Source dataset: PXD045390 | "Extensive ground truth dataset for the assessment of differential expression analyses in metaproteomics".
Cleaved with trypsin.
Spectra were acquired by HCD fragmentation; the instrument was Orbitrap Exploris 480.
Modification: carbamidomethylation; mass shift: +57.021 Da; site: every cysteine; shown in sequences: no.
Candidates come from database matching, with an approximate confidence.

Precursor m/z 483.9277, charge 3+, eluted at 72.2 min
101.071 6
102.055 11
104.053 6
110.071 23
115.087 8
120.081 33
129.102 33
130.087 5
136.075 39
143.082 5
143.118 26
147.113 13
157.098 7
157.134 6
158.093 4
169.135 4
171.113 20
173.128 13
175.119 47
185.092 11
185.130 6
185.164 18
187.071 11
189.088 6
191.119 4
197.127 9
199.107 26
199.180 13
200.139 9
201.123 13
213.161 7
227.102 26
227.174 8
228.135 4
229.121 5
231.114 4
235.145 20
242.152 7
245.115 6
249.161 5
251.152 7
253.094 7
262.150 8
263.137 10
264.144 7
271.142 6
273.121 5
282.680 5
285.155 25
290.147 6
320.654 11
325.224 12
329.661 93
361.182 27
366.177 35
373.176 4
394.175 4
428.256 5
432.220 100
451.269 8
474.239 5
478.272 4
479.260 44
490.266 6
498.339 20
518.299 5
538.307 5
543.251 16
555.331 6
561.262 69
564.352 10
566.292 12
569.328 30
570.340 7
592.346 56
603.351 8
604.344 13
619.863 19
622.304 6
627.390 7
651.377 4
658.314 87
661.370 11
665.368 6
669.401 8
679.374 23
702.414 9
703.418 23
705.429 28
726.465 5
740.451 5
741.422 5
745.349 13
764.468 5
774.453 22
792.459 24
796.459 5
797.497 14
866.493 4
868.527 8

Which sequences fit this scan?
IDHLLLSPEAADR
Certainty: 0.99
Competing matches: nothing close

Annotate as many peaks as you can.
m/z 102.055: imm(E)
m/z 110.071: imm(H)
m/z 115.087: internal-AA-CO
m/z 143.082: internal-AA
m/z 157.098: internal-SP-CO
m/z 158.093: y(1)-NH3
m/z 175.119: y(1)
m/z 185.092: internal-SP
m/z 187.071: internal-AD
m/z 199.107: internal-PE-CO
m/z 199.180: internal-LL-CO
m/z 201.123: a(2)
m/z 227.102: internal-PE
m/z 227.174: internal-LL
m/z 229.121: b(2)
m/z 251.152: internal-HL
m/z 253.094: internal-DH
m/z 273.121: y(2)-NH3
m/z 290.147: y(2)
m/z 320.654: y(6)-H2O^2
m/z 329.661: y(6)^2
m/z 361.182: y(3)
m/z 366.177: b(3)
m/z 373.176: y(7)^2
m/z 432.220: y(4)
m/z 451.269: a(4)
m/z 479.260: b(4)
m/z 543.251: y(5)-H2O
m/z 561.262: y(5)
m/z 564.352: a(5)
m/z 592.346: b(5)
m/z 658.314: y(6)
m/z 705.429: b(6)
m/z 745.349: y(7)
m/z 764.468: a(7)
m/z 774.453: b(7)-H2O
m/z 792.459: b(7)

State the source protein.
Exodeoxyribonuclease III (A4A59_04395, A0A154IA82, Rhizobium leguminosarum), residues 221 to 233; it is shared, with other genes numbering 9.